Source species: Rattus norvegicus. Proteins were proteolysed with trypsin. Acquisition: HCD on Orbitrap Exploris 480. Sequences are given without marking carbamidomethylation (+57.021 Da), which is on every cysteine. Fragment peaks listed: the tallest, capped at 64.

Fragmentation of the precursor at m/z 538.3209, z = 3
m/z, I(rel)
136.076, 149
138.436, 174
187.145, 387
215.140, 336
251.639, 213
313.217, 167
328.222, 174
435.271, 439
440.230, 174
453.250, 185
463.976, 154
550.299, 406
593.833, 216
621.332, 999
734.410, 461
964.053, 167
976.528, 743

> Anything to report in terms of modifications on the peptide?
No modifications to list.

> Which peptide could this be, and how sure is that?
TIIVPIGGQIADFLR
Certainty: near certain
Could also be: none

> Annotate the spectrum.
621.332 y5; 976.528 y9; 734.410 y6; 435.271 y3; 550.299 y4; 187.145 a2; 215.140 b2; 593.833 y11 2+; 328.222 b3